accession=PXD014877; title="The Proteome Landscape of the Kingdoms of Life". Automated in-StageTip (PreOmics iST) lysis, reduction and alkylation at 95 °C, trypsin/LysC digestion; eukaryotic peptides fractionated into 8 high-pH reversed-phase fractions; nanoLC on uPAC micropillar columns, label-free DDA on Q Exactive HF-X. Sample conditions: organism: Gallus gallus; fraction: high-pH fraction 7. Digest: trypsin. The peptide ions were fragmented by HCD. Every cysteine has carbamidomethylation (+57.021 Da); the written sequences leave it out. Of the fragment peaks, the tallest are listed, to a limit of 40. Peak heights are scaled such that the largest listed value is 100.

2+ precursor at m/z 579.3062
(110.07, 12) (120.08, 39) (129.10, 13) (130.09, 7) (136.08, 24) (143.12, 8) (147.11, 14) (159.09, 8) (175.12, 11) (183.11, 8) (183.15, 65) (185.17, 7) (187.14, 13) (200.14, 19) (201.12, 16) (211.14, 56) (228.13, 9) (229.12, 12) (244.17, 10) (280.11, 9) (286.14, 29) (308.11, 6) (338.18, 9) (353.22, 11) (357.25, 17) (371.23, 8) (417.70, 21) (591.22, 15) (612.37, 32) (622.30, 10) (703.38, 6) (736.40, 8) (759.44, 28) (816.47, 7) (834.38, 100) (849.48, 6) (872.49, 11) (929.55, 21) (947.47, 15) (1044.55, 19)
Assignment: IPIPDFCAPK, probability 99%
Modified residues: only the fixed ones
Chemical formula: C54H84N12O14S
Precursor error: +2.4 ppm
Explained intensity: 52%
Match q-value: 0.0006
Protein: Paladin (PALD1, Q8JHZ8)
Interpreted peaks:
(110.07, 12)[unassigned] (120.08, 39)[F immonium] (129.10, 13)[y1-H2O] (130.09, 7)[y1-NH3] (136.08, 24)[unassigned] (143.12, 8)[unassigned] (147.11, 14)[y1] (159.09, 8)[unassigned] (175.12, 11)[unassigned] (183.11, 8)[unassigned] (183.15, 65)[a2] (185.17, 7)[unassigned] (187.14, 13)[unassigned] (200.14, 19)[unassigned] (201.12, 16)[unassigned] (211.14, 56)[b2] (228.13, 9)[unassigned] (229.12, 12)[unassigned] (244.17, 10)[y2] (280.11, 9)[internal FC-CO] (286.14, 29)[unassigned] (308.11, 6)[internal FC] (338.18, 9)[unassigned] (353.22, 11)[unassigned] (357.25, 17)[unassigned] (371.23, 8)[unassigned] (417.70, 21)[y7^2] (591.22, 15)[internal PDFCA] (612.37, 32)[unassigned] (622.30, 10)[y5] (703.38, 6)[unassigned] (736.40, 8)[unassigned] (759.44, 28)[unassigned] (816.47, 7)[unassigned] (834.38, 100)[y7] (849.48, 6)[unassigned] (872.49, 11)[unassigned] (929.55, 21)[unassigned] (947.47, 15)[y8] (1044.55, 19)[unassigned]